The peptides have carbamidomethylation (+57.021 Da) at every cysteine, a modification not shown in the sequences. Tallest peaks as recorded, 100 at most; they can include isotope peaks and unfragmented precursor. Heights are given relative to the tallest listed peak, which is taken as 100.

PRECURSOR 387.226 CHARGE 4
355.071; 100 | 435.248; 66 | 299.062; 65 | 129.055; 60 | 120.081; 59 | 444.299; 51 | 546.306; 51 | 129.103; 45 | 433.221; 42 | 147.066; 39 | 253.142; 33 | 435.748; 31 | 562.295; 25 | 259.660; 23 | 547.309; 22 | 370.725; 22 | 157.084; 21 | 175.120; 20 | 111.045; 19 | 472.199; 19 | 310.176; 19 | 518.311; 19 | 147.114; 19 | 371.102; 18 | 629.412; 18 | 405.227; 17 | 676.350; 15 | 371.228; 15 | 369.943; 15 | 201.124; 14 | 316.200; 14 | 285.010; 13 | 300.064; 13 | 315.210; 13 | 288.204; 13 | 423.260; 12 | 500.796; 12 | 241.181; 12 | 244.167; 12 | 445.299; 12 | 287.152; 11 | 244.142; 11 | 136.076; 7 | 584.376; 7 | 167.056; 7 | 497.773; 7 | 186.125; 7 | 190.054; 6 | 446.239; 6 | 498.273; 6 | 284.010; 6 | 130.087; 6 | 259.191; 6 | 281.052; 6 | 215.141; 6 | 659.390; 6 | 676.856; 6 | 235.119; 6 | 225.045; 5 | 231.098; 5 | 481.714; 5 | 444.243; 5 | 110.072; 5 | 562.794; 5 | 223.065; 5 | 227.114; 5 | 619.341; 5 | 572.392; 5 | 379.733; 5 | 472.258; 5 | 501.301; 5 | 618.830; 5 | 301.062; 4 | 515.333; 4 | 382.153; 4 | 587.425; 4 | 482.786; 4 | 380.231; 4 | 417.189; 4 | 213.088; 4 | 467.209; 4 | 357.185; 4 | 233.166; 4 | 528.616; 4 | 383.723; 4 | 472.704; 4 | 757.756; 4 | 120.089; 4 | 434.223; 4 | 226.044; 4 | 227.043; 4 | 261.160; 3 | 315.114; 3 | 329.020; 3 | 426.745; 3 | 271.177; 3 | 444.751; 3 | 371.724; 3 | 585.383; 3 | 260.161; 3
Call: FRELLEEGKGVIR
Match confidence: 0.99
Modified residues: none
Cleavages seen: 9 of 12
Taxon: Homo sapiens
Precursor neutral mass: 1544.875 Da
Fragment ions:
  435.248 y8-H2O++
  120.081 F immonium
  444.299 y4
  546.306 b4
  433.221 b3
  435.748 y8-H2O++ isotope
  547.309 b4 isotope
  370.725 y7-H2O++
  175.120 y1
  518.311 a4
  629.412 y6
  405.227 a3
  371.228 y7-H2O++ isotope
  315.210 y6++
  288.204 y2
  500.796 y9++
  445.299 y4 isotope
  287.152 b2-NH3
  659.390 b5
  572.392 y5
  379.733 y7++
  501.301 y9++ isotope
  380.231 y7++ isotope
  434.223 b3 isotope
  271.177 y2-NH3

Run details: The analysed material came from Homo sapiens. Fragmentation = HCD.